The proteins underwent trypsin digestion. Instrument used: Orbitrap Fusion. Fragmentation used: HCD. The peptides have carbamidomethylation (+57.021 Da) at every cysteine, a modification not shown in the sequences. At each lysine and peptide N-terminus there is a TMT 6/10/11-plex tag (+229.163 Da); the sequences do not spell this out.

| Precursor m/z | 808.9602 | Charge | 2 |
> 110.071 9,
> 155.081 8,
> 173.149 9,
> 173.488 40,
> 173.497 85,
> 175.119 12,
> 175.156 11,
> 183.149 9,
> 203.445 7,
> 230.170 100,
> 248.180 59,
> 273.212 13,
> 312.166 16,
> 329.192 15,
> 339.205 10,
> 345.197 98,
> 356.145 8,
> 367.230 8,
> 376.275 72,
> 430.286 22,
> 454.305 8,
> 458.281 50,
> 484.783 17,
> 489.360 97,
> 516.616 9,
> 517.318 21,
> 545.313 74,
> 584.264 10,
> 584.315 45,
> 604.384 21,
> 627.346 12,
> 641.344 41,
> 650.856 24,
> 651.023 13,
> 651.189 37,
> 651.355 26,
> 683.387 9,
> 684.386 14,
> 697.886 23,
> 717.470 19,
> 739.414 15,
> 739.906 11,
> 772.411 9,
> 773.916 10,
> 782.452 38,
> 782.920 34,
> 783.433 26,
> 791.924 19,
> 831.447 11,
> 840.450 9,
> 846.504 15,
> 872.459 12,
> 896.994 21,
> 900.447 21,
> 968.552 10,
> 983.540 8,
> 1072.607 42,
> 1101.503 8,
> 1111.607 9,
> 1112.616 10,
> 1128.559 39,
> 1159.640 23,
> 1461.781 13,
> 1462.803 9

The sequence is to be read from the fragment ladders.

The precursor sits at m/z 808.9602 with charge 2+, so the neutral mass is 1615.906 Da.

Here is the y series, read from the C-terminus and starting from water plus a proton (19.018):
y1 376.275: +357.257 = K(+229.16)
y2 489.360: +113.085 = L/I
y3 604.384: +115.024 = D
y4 717.470: +113.086 = L/I
y5 846.504: +129.034 = E
y7 1072.607: +226.103 = maybe E + P; order not shown
y8 1159.640: +87.033 = S
From the final y ion to the whole peptide (MH+): 457.27 = maybe D + L/I, or E + V, or M + P, after taking off the terminal +229.16; order not shown

b series read N-terminus first; origin at a proton (1.007):
b1 345.197: +344.190 = D with the terminal +229.16
b2 458.281: +113.084 = L/I
b3 545.313: +87.032 = S
b 900.447: +355.134 = unidentified residues
b 1128.559: +228.112 = maybe D + L/I, or E + V, or M + P; order not shown
Remainder from the last b ion to MH+ minus water: 470.34 = maybe K(+229.16) + L/I; order not shown

Sequence with mass gaps: DLS[226.103 Da]ELDLK. Each L may be isoleucine.

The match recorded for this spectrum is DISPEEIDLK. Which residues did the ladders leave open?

The gap of 226.103 is PE, calculated 226.095.
Total: 1615.907 Da calculated, 1615.906 Da from the precursor.

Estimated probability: 99%
Peak labels: y1 at 376.275, y2 at 489.360, y3 at 604.384, y4 at 717.470, y5 at 846.504, y7 at 1072.607, y8 at 1159.640, b1 at 345.197, b2 at 458.281, b3 at 545.313, b6 at 900.447, b8 at 1128.559, a2 at 430.286, a3 at 517.318, a6 at 872.459, internal-PEE at 356.145, tag ion at 230.170